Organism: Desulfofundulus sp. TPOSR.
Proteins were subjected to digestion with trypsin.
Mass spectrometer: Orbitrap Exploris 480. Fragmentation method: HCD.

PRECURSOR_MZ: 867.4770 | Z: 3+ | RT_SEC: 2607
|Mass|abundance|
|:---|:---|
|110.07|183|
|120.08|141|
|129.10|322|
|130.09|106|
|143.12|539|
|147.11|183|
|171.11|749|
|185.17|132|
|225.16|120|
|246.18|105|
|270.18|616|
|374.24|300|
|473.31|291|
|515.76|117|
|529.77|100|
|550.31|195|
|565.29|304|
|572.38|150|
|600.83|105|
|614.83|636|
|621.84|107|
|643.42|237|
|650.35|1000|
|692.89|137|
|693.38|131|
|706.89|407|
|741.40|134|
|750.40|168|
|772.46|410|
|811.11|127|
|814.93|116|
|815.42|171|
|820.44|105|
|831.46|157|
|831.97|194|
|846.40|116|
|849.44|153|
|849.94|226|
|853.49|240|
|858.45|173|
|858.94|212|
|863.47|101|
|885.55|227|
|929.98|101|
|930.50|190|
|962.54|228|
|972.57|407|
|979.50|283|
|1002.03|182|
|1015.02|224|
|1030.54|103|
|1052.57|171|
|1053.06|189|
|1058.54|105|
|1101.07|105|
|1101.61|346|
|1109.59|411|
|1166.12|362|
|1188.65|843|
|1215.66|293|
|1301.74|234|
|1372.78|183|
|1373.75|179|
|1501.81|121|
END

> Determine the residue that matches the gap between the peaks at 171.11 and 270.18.
The residue mass of valine (V) is 99.07, which matches the gap of 99.07.

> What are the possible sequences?
AVVINTHQVHEAISESLEAVVGAVK
Est. probability: 99%
Next best: none close

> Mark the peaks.
m/z 110.07: immonium H
m/z 129.10: y1-H2O
m/z 130.09: y1-NH3
m/z 143.12: a2
m/z 147.11: y1
m/z 171.11: b2
m/z 246.18: y2
m/z 270.18: b3
m/z 374.24: y4
m/z 473.31: y5
m/z 550.31: b10++
m/z 572.38: y6
m/z 614.83: b11++
m/z 643.42: y7
m/z 650.35: b12++
m/z 706.89: b13++
m/z 741.40: b14-H2O++
m/z 750.40: b14++
m/z 772.46: y8
m/z 814.93: b15++
m/z 849.44: b16-H2O++
m/z 849.94: b16-NH3++
m/z 858.45: b16++
m/z 858.94: b16++ isotope
m/z 863.47: b8
m/z 885.55: y9
m/z 962.54: b9
m/z 972.57: y10
m/z 979.50: b18++
m/z 1002.03: y19++
m/z 1015.02: b19++
m/z 1052.57: y20++
m/z 1101.07: y21-NH3++
m/z 1101.61: y11
m/z 1109.59: y21++
m/z 1166.12: y22++
m/z 1188.65: y12
m/z 1215.66: y23++
m/z 1301.74: y13
m/z 1372.78: y14
m/z 1501.81: y15

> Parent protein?
Cell shape-determining protein MreB (mreB, A0A1M6HPR8, Desulfofundulus thermosubterraneus), residues 239 to 263.